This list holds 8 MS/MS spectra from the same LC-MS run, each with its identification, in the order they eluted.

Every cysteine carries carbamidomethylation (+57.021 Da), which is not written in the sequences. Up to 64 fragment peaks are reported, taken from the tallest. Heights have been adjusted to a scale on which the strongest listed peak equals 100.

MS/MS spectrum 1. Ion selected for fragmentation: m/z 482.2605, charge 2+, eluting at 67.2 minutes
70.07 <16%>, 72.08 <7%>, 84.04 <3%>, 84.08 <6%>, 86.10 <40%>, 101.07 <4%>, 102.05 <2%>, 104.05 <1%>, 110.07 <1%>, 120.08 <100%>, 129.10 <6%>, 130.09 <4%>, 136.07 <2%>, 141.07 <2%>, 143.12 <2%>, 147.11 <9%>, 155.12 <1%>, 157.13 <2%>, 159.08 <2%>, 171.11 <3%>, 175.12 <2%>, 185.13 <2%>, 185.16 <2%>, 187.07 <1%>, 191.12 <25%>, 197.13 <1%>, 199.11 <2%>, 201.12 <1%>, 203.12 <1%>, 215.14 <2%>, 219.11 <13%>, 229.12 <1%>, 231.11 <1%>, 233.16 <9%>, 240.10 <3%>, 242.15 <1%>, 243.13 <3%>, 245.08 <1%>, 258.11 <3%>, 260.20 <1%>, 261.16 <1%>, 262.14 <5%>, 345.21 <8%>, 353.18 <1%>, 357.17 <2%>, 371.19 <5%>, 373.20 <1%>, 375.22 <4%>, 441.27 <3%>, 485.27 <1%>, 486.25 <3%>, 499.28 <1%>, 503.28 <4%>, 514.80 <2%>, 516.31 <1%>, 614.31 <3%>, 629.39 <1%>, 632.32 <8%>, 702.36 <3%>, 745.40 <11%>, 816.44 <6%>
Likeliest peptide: FAIEQLDK, firm
Intensity explained: 78%
Bonds covered: 7 of 7
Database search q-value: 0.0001
Order taken from the database: none
Peak annotations:
70.07 <16%> = ?, 72.08 <7%> = ?, 84.04 <3%> = imm. E-H2O, 84.08 <6%> = imm. K-NH3, 86.10 <40%> = imm. L/I, 101.07 <4%> = imm. Q, 102.05 <2%> = imm. E, 104.05 <1%> = ?, 110.07 <1%> = ?, 120.08 <100%> = imm. F, 129.10 <6%> = y1-H2O, 130.09 <4%> = y1-NH3, 136.07 <2%> = ?, 141.07 <2%> = ?, 143.12 <2%> = ?, 147.11 <9%> = y1, 155.12 <1%> = ?, 157.13 <2%> = int(AI-CO), 159.08 <2%> = ?, 171.11 <3%> = ?, 175.12 <2%> = ?, 185.13 <2%> = int(AI), 185.16 <2%> = ?, 187.07 <1%> = ?, 191.12 <25%> = a2, 197.13 <1%> = ?, 199.11 <2%> = ?, 201.12 <1%> = int(LD-CO), 203.12 <1%> = ?, 215.14 <2%> = int(IE-CO), 219.11 <13%> = b2, 229.12 <1%> = int(LD), 231.11 <1%> = ?, 233.16 <9%> = ?, 240.10 <3%> = int(EQ-H2O), 242.15 <1%> = int(QL), 243.13 <3%> = int(IE), 245.08 <1%> = ?, 258.11 <3%> = int(EQ), 260.20 <1%> = ?, 261.16 <1%> = ?, 262.14 <5%> = y2, 345.21 <8%> = ?, 353.18 <1%> = int(IEQ-H2O), 357.17 <2%> = int(QLD), 371.19 <5%> = int(IEQ), 373.20 <1%> = y6^2, 375.22 <4%> = y3, 441.27 <3%> = ?, 485.27 <1%> = y4-H2O, 486.25 <3%> = y4-NH3, 499.28 <1%> = ?, 503.28 <4%> = y4, 514.80 <2%> = ?, 516.31 <1%> = ?, 614.31 <3%> = y5-H2O, 629.39 <1%> = ?, 632.32 <8%> = y5, 702.36 <3%> = ?, 745.40 <11%> = y6, 816.44 <6%> = y7

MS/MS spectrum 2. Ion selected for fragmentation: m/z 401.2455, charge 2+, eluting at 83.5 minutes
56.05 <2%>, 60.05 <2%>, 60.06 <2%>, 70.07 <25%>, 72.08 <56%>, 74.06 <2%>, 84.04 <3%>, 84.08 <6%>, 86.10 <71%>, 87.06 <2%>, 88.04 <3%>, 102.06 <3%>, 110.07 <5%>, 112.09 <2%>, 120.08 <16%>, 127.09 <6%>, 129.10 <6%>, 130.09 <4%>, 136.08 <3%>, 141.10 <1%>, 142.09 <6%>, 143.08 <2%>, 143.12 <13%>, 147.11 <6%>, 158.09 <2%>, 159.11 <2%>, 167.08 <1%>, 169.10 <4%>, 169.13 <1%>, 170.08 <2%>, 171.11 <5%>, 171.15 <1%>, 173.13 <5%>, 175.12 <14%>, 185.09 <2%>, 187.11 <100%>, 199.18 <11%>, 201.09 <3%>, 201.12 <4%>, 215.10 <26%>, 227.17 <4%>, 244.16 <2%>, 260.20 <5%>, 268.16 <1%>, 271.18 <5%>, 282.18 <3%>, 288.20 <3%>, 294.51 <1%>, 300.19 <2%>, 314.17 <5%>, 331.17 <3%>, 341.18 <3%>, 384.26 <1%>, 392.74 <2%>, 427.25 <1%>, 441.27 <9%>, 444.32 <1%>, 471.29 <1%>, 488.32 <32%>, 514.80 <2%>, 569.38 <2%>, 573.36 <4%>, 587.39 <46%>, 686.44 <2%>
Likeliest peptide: DVVSLLR, firm
Intensity explained: 70%
Bonds covered: 4 of 6
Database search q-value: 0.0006
Order taken from the database: D1-V2, S4-L5
Peak annotations:
56.05 <2%> = ?, 60.05 <2%> = imm. S, 60.06 <2%> = ?, 70.07 <25%> = ?, 72.08 <56%> = imm. V, 74.06 <2%> = ?, 84.04 <3%> = ?, 84.08 <6%> = ?, 86.10 <71%> = imm. L/I, 87.06 <2%> = ?, 88.04 <3%> = a1, 102.06 <3%> = ?, 110.07 <5%> = ?, 112.09 <2%> = imm. R-NH3, 120.08 <16%> = ?, 127.09 <6%> = ?, 129.10 <6%> = ?, 130.09 <4%> = ?, 136.08 <3%> = ?, 141.10 <1%> = ?, 142.09 <6%> = ?, 143.08 <2%> = ?, 143.12 <13%> = ?, 147.11 <6%> = ?, 158.09 <2%> = y1-NH3, 159.11 <2%> = ?, 167.08 <1%> = ?, 169.10 <4%> = ?, 169.13 <1%> = ?, 170.08 <2%> = ?, 171.11 <5%> = ?, 171.15 <1%> = ?, 173.13 <5%> = int(SL-CO), 175.12 <14%> = y1, 185.09 <2%> = ?, 187.11 <100%> = a2, 199.18 <11%> = int(LL-CO), 201.09 <3%> = ?, 201.12 <4%> = int(SL), 215.10 <26%> = b2, 227.17 <4%> = int(LL), 244.16 <2%> = ?, 260.20 <5%> = ?, 268.16 <1%> = ?, 271.18 <5%> = y2-NH3, 282.18 <3%> = int(VSL-H2O), 288.20 <3%> = y2, 294.51 <1%> = ?, 300.19 <2%> = int(VSL), 314.17 <5%> = b3, 331.17 <3%> = ?, 341.18 <3%> = ?, 384.26 <1%> = y3-NH3, 392.74 <2%> = ?, 427.25 <1%> = ?, 441.27 <9%> = ?, 444.32 <1%> = ?, 471.29 <1%> = y4-NH3, 488.32 <32%> = y4, 514.80 <2%> = ?, 569.38 <2%> = y5-H2O, 573.36 <4%> = ?, 587.39 <46%> = y5, 686.44 <2%> = ?

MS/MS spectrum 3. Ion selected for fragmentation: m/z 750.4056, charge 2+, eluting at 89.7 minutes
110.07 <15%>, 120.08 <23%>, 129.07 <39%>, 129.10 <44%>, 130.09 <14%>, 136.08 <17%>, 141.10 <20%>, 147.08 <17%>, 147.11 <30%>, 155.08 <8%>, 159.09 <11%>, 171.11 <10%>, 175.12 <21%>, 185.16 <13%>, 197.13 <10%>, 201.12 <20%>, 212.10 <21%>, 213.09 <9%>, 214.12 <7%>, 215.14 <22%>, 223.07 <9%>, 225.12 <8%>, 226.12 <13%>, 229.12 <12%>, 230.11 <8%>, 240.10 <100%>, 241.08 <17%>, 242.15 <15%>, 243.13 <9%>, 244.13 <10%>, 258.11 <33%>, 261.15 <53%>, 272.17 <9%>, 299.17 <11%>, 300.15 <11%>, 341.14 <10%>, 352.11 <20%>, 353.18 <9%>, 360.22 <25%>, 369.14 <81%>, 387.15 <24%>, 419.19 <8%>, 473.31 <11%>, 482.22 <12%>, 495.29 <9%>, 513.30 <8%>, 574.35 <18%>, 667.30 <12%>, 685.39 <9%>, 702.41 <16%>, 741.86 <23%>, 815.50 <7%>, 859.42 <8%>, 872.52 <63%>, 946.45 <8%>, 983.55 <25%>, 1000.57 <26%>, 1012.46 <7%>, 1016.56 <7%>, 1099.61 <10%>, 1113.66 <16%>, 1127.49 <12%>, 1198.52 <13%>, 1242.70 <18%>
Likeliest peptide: EQELQGLQTLVNK, firm
Intensity explained: 64%
Bonds covered: 11 of 12
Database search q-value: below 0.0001
Order taken from the database: E1-Q2
Peak annotations:
110.07 <15%> = ?, 120.08 <23%> = ?, 129.07 <39%> = ?, 129.10 <44%> = y1-H2O, 130.09 <14%> = y1-NH3, 136.08 <17%> = ?, 141.10 <20%> = ?, 147.08 <17%> = ?, 147.11 <30%> = y1, 155.08 <8%> = ?, 159.09 <11%> = ?, 171.11 <10%> = int(GL), 175.12 <21%> = ?, 185.16 <13%> = ?, 197.13 <10%> = int(TL-H2O), 201.12 <20%> = ?, 212.10 <21%> = ?, 213.09 <9%> = ?, 214.12 <7%> = int(VN), 215.14 <22%> = int(TL), 223.07 <9%> = ?, 225.12 <8%> = int(EL-H2O), 226.12 <13%> = ?, 229.12 <12%> = ?, 230.11 <8%> = a2, 240.10 <100%> = b2-H2O, 241.08 <17%> = b2-NH3, 242.15 <15%> = int(LQ), 243.13 <9%> = int(EL), 244.13 <10%> = y2-NH3, 258.11 <33%> = b2, 261.15 <53%> = y2, 272.17 <9%> = ?, 299.17 <11%> = int(LQG), 300.15 <11%> = ?, 341.14 <10%> = ?, 352.11 <20%> = ?, 353.18 <9%> = ?, 360.22 <25%> = y3, 369.14 <81%> = b3-H2O, 387.15 <24%> = b3, 419.19 <8%> = ?, 473.31 <11%> = y4, 482.22 <12%> = b4-H2O, 495.29 <9%> = ?, 513.30 <8%> = ?, 574.35 <18%> = y5, 667.30 <12%> = b6-H2O, 685.39 <9%> = y6-NH3, 702.41 <16%> = y6, 741.86 <23%> = ?, 815.50 <7%> = y7, 859.42 <8%> = ?, 872.52 <63%> = y8, 946.45 <8%> = ?, 983.55 <25%> = y9-NH3, 1000.57 <26%> = y9, 1012.46 <7%> = ?, 1016.56 <7%> = ?, 1099.61 <10%> = ?, 1113.66 <16%> = y10, 1127.49 <12%> = ?, 1198.52 <13%> = ?, 1242.70 <18%> = y11

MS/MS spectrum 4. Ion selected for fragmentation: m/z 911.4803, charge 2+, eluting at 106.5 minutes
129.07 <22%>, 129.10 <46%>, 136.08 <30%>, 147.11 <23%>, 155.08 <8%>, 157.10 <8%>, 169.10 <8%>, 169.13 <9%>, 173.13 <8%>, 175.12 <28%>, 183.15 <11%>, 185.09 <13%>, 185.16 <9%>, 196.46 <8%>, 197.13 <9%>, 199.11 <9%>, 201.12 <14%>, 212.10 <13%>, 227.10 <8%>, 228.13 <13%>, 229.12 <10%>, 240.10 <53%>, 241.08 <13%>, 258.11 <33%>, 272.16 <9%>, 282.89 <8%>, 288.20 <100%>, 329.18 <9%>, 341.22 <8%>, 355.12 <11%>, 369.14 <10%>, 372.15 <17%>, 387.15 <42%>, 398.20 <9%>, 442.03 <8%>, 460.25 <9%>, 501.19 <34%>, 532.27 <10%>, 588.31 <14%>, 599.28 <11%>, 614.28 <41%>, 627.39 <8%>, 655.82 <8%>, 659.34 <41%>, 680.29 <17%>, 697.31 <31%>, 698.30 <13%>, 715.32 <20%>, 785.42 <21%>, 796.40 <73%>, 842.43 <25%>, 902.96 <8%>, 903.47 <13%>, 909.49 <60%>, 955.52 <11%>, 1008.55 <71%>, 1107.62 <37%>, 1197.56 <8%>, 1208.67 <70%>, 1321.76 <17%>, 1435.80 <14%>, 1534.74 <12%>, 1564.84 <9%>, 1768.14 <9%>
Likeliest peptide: [Acetyl]-SQENLTVVLHAQGDLR, firm
Intensity explained: 68%
Bonds covered: 13 of 15
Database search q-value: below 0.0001
Order taken from the database: S1-Q2, G13-D14
Peak annotations:
129.07 <22%> = ?, 129.10 <46%> = ?, 136.08 <30%> = ?, 147.11 <23%> = ?, 155.08 <8%> = ?, 157.10 <8%> = ?, 169.10 <8%> = ?, 169.13 <9%> = ?, 173.13 <8%> = int(TV-CO), 175.12 <28%> = y1, 183.15 <11%> = ?, 185.09 <13%> = ?, 185.16 <9%> = ?, 196.46 <8%> = ?, 197.13 <9%> = ?, 199.11 <9%> = ?, 201.12 <14%> = int(TV), 212.10 <13%> = ?, 227.10 <8%> = ?, 228.13 <13%> = int(NL), 229.12 <10%> = int(DL), 240.10 <53%> = b2-H2O, 241.08 <13%> = b2-NH3, 258.11 <33%> = b2, 272.16 <9%> = ?, 282.89 <8%> = ?, 288.20 <100%> = y2, 329.18 <9%> = int(NLT), 341.22 <8%> = ?, 355.12 <11%> = ?, 369.14 <10%> = b3-H2O, 372.15 <17%> = int(QEN), 387.15 <42%> = b3, 398.20 <9%> = ?, 442.03 <8%> = ?, 460.25 <9%> = y4, 501.19 <34%> = b4, 532.27 <10%> = ?, 588.31 <14%> = y5, 599.28 <11%> = ?, 614.28 <41%> = b5, 627.39 <8%> = ?, 655.82 <8%> = ?, 659.34 <41%> = y6, 680.29 <17%> = ?, 697.31 <31%> = b6-H2O, 698.30 <13%> = ?, 715.32 <20%> = b6, 785.42 <21%> = ?, 796.40 <73%> = y7, 842.43 <25%> = ?, 902.96 <8%> = p-NH3^2, 903.47 <13%> = p-NH3^2 M+1, 909.49 <60%> = y8, 955.52 <11%> = ?, 1008.55 <71%> = y9, 1107.62 <37%> = y10, 1197.56 <8%> = ?, 1208.67 <70%> = y11, 1321.76 <17%> = y12, 1435.80 <14%> = y13, 1534.74 <12%> = b14, 1564.84 <9%> = y14, 1768.14 <9%> = ?

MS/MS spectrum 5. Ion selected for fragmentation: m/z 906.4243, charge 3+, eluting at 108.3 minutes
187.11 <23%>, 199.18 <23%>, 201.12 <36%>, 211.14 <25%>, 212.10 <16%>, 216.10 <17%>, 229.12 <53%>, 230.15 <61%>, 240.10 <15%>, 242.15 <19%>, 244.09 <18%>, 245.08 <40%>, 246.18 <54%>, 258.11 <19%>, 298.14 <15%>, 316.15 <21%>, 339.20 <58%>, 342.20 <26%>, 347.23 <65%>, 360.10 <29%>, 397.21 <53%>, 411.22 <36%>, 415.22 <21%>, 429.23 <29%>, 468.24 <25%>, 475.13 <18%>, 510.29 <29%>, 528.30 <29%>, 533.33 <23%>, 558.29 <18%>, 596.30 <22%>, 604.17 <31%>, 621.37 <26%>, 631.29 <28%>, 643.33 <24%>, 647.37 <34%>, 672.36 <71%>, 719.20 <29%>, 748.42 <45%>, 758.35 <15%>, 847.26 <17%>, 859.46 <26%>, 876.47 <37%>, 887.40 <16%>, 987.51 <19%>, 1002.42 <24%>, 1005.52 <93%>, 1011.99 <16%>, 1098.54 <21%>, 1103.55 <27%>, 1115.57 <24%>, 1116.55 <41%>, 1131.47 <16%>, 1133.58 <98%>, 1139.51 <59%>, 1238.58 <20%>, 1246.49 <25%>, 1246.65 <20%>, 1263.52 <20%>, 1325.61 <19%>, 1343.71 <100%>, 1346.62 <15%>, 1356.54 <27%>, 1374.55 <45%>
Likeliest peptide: LDLSVDDEDEDQPLQEQTNSVTKV, firm
Intensity explained: 79%
Bonds covered: 19 of 23
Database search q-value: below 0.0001
Order taken from the database: L1-D2, P13-L14, S20-V21, K23-V24
Peak annotations:
187.11 <23%> = int(SV), 199.18 <23%> = ?, 201.12 <36%> = a2, 211.14 <25%> = int(PL), 212.10 <16%> = ?, 216.10 <17%> = int(TN), 229.12 <53%> = b2, 230.15 <61%> = int(TK), 240.10 <15%> = int(QE-H2O), 242.15 <19%> = int(LQ), 244.09 <18%> = int(DQ), 245.08 <40%> = int(DE), 246.18 <54%> = y2, 258.11 <19%> = int(QE), 298.14 <15%> = int(DLS-H2O), 316.15 <21%> = int(DLS), 339.20 <58%> = int(QPL), 342.20 <26%> = b3, 347.23 <65%> = y3, 360.10 <29%> = int(DDE), 397.21 <53%> = ?, 411.22 <36%> = b4-H2O, 415.22 <21%> = int(DLSV), 429.23 <29%> = b4, 468.24 <25%> = int(PLQE), 475.13 <18%> = int(DDED), 510.29 <29%> = b5-H2O, 528.30 <29%> = b5, 533.33 <23%> = y5, 558.29 <18%> = y10-H2O^2, 596.30 <22%> = int(PLQEQ), 604.17 <31%> = ?, 621.37 <26%> = ?, 631.29 <28%> = ?, 643.33 <24%> = b6, 647.37 <34%> = y6, 672.36 <71%> = y12^2, 719.20 <29%> = ?, 748.42 <45%> = y7, 758.35 <15%> = b7, 847.26 <17%> = ?, 859.46 <26%> = y8-NH3, 876.47 <37%> = y8, 887.40 <16%> = b8, 987.51 <19%> = y9-H2O, 1002.42 <24%> = b9, 1005.52 <93%> = y9, 1011.99 <16%> = ?, 1098.54 <21%> = ?, 1103.55 <27%> = ?, 1115.57 <24%> = y10-H2O, 1116.55 <41%> = y10-NH3, 1131.47 <16%> = b10, 1133.58 <98%> = y10, 1139.51 <59%> = ?, 1238.58 <20%> = ?, 1246.49 <25%> = b11, 1246.65 <20%> = ?, 1263.52 <20%> = ?, 1325.61 <19%> = ?, 1343.71 <100%> = y12, 1346.62 <15%> = ?, 1356.54 <27%> = b12-H2O, 1374.55 <45%> = b12

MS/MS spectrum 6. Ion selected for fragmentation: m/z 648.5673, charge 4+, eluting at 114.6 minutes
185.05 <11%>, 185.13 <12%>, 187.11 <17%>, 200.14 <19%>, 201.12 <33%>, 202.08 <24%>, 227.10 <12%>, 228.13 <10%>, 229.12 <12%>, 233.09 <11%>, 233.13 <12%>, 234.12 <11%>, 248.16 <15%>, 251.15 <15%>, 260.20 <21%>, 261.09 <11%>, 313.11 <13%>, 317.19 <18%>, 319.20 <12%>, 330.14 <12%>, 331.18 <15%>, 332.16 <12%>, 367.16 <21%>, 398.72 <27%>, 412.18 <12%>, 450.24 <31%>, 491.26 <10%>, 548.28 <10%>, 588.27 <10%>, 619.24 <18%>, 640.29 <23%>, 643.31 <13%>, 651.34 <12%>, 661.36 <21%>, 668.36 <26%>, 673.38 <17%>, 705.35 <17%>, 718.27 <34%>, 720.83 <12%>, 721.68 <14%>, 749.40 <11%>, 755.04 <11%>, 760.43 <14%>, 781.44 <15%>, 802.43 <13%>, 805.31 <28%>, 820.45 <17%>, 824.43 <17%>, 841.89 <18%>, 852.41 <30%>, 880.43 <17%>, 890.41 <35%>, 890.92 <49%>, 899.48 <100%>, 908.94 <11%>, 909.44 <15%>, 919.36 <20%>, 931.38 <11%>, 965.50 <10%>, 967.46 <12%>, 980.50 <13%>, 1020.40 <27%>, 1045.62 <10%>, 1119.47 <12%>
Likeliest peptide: SNQVAFQHFQELDEHISYVATK, good
Intensity explained: 18%
Bonds covered: 8 of 21
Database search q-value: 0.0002
Order taken from the database: S1-N2, A5-Q7, H8-H15, S17-V19, T21-K22
Peak annotations:
185.05 <11%> = b2-NH3, 185.13 <12%> = ?, 187.11 <17%> = ?, 200.14 <19%> = ?, 201.12 <33%> = y4-NH3^2, 202.08 <24%> = b2, 227.10 <12%> = ?, 228.13 <10%> = ?, 229.12 <12%> = ?, 233.09 <11%> = ?, 233.13 <12%> = ?, 234.12 <11%> = ?, 248.16 <15%> = y2, 251.15 <15%> = ?, 260.20 <21%> = ?, 261.09 <11%> = ?, 313.11 <13%> = b3-NH3, 317.19 <18%> = ?, 319.20 <12%> = y3, 330.14 <12%> = b3, 331.18 <15%> = ?, 332.16 <12%> = ?, 367.16 <21%> = ?, 398.72 <27%> = ?, 412.18 <12%> = b4-NH3, 450.24 <31%> = ?, 491.26 <10%> = ?, 548.28 <10%> = ?, 588.27 <10%> = ?, 619.24 <18%> = ?, 640.29 <23%> = ?, 643.31 <13%> = ?, 651.34 <12%> = ?, 661.36 <21%> = ?, 668.36 <26%> = y6, 673.38 <17%> = ?, 705.35 <17%> = ?, 718.27 <34%> = ?, 720.83 <12%> = ?, 721.68 <14%> = y18^3, 749.40 <11%> = ?, 755.04 <11%> = ?, 760.43 <14%> = ?, 781.44 <15%> = y7, 802.43 <13%> = ?, 805.31 <28%> = ?, 820.45 <17%> = ?, 824.43 <17%> = ?, 841.89 <18%> = ?, 852.41 <30%> = ?, 880.43 <17%> = ?, 890.41 <35%> = ?, 890.92 <49%> = ?, 899.48 <100%> = ?, 908.94 <11%> = y15^2, 909.44 <15%> = y15^2 M+1, 919.36 <20%> = ?, 931.38 <11%> = ?, 965.50 <10%> = ?, 967.46 <12%> = ?, 980.50 <13%> = ?, 1020.40 <27%> = ?, 1045.62 <10%> = ?, 1119.47 <12%> = ?
Probably mixed in: MEGADVDVNLPEANIDIK [z=3] - y2 260.20, b2 261.09, y6 673.38, b7 718.27, y7 802.43, y8 899.48, b9 931.38

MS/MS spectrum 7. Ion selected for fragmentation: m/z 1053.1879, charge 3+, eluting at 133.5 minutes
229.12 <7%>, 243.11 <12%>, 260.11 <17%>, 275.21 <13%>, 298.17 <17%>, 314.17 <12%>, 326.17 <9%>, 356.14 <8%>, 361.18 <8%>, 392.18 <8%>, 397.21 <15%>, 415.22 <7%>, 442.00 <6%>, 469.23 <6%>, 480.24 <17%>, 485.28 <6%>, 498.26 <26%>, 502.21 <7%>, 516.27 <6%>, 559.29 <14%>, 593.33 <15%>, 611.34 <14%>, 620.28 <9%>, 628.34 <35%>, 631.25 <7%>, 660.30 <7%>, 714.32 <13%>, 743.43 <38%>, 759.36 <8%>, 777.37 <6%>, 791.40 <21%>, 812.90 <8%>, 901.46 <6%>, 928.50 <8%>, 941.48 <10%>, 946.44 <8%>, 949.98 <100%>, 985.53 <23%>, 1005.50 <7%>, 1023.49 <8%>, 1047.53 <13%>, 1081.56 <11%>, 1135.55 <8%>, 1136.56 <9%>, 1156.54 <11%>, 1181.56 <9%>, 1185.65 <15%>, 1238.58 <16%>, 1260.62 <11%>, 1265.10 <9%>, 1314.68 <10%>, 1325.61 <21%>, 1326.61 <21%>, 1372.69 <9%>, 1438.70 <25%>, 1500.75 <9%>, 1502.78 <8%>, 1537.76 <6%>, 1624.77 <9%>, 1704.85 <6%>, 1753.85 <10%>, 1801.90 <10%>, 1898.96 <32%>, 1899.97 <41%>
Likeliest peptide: AEITTIMQNQEPPGFWESLGGQPEEIKK, firm
Intensity explained: 56%
Bonds covered: 15 of 27
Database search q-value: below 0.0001
Order taken from the database: A1-I3, M7-Q8, N9-E11, G14-F15, S18-L19, G21-Q22, P23-I26
Peak annotations:
229.12 <7%> = ?, 243.11 <12%> = int(QN), 260.11 <17%> = int(MQ), 275.21 <13%> = y2, 298.17 <17%> = ?, 314.17 <12%> = b3, 326.17 <9%> = ?, 356.14 <8%> = int(PEE), 361.18 <8%> = ?, 392.18 <8%> = ?, 397.21 <15%> = b4-H2O, 415.22 <7%> = b4, 442.00 <6%> = ?, 469.23 <6%> = int(PEEI), 480.24 <17%> = ?, 485.28 <6%> = ?, 498.26 <26%> = b5-H2O, 502.21 <7%> = int(MQNQ), 516.27 <6%> = b5, 559.29 <14%> = ?, 593.33 <15%> = y11^2, 611.34 <14%> = b6-H2O, 620.28 <9%> = ?, 628.34 <35%> = ?, 631.25 <7%> = ?, 660.30 <7%> = ?, 714.32 <13%> = int(PPGFWE), 743.43 <38%> = y6, 759.36 <8%> = ?, 777.37 <6%> = ?, 791.40 <21%> = ?, 812.90 <8%> = ?, 901.46 <6%> = y16^2, 928.50 <8%> = y8, 941.48 <10%> = y17-NH3^2, 946.44 <8%> = ?, 949.98 <100%> = y17^2, 985.53 <23%> = y9, 1005.50 <7%> = y18-H2O^2, 1023.49 <8%> = ?, 1047.53 <13%> = ?, 1081.56 <11%> = ?, 1135.55 <8%> = y20^2, 1136.56 <9%> = ?, 1156.54 <11%> = ?, 1181.56 <9%> = ?, 1185.65 <15%> = y11, 1238.58 <16%> = ?, 1260.62 <11%> = ?, 1265.10 <9%> = y22^2, 1314.68 <10%> = y12, 1325.61 <21%> = ?, 1326.61 <21%> = ?, 1372.69 <9%> = ?, 1438.70 <25%> = ?, 1500.75 <9%> = y13, 1502.78 <8%> = ?, 1537.76 <6%> = ?, 1624.77 <9%> = ?, 1704.85 <6%> = y15, 1753.85 <10%> = ?, 1801.90 <10%> = y16, 1898.96 <32%> = y17, 1899.97 <41%> = y17 M+1

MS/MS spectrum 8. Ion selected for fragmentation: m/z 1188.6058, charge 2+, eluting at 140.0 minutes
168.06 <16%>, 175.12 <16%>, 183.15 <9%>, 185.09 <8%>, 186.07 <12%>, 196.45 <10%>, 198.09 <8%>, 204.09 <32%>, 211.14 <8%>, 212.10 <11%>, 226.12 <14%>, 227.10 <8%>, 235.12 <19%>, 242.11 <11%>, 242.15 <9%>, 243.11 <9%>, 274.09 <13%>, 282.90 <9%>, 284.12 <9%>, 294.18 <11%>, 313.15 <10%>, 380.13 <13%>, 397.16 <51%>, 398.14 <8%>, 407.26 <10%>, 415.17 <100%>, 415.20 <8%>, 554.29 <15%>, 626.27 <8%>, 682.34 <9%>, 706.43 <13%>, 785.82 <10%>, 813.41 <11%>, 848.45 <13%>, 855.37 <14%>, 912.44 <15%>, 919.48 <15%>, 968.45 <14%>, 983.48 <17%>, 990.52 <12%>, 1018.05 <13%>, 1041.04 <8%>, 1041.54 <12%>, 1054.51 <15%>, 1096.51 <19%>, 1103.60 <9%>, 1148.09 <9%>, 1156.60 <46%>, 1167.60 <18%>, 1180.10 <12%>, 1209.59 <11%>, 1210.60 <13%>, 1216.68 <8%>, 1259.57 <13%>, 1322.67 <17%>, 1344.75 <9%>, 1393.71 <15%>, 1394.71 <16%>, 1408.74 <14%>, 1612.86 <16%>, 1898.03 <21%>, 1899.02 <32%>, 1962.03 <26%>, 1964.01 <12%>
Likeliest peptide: NYHPNTQIQILAAGAETM[Oxidation]LFK, firm
Intensity explained: 69%
Bonds covered: 12 of 20
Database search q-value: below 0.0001
Order taken from the database: N1-H3, P4-N5, T6-Q7, G14-T17, F20-K21
Peak annotations:
168.06 <16%> = ?, 175.12 <16%> = ?, 183.15 <9%> = ?, 185.09 <8%> = ?, 186.07 <12%> = ?, 196.45 <10%> = ?, 198.09 <8%> = ?, 204.09 <32%> = ?, 211.14 <8%> = ?, 212.10 <11%> = int(PN), 226.12 <14%> = ?, 227.10 <8%> = ?, 235.12 <19%> = int(HP), 242.11 <11%> = ?, 242.15 <9%> = int(QI), 243.11 <9%> = ?, 274.09 <13%> = ?, 282.90 <9%> = ?, 284.12 <9%> = ?, 294.18 <11%> = y2, 313.15 <10%> = int(PNT), 380.13 <13%> = ?, 397.16 <51%> = b3-H2O, 398.14 <8%> = b3-NH3, 407.26 <10%> = y3, 415.17 <100%> = b3, 415.20 <8%> = ?, 554.29 <15%> = y4, 626.27 <8%> = b5, 682.34 <9%> = int(PNTQIQ), 706.43 <13%> = ?, 785.82 <10%> = ?, 813.41 <11%> = ?, 848.45 <13%> = y8-CH4SO, 855.37 <14%> = b7, 912.44 <15%> = y8, 919.48 <15%> = y9-CH4SO, 968.45 <14%> = b8, 983.48 <17%> = y9, 990.52 <12%> = y10-CH4SO, 1018.05 <13%> = ?, 1041.04 <8%> = y19-H2O^2, 1041.54 <12%> = y19-NH3^2, 1054.51 <15%> = y10, 1096.51 <19%> = b9, 1103.60 <9%> = y11-CH4SO, 1148.09 <9%> = ?, 1156.60 <46%> = p-CH4SO^2, 1167.60 <18%> = y11, 1180.10 <12%> = p-NH3^2, 1209.59 <11%> = b10, 1210.60 <13%> = b10 M+1, 1216.68 <8%> = y12-CH4SO, 1259.57 <13%> = ?, 1322.67 <17%> = b11, 1344.75 <9%> = y13-CH4SO, 1393.71 <15%> = b12, 1394.71 <16%> = b12 M+1, 1408.74 <14%> = y13, 1612.86 <16%> = ?, 1898.03 <21%> = y18-CH4SO, 1899.02 <32%> = y18-CH4SO M+1, 1962.03 <26%> = y18, 1964.01 <12%> = ?

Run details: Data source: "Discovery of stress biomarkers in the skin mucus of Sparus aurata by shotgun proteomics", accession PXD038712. Origin (species): Sparus aurata. Sample conditions: material: skin mucus; treatment: hypoxia. Proteolysis: trypsin. Instrument | Q Exactive.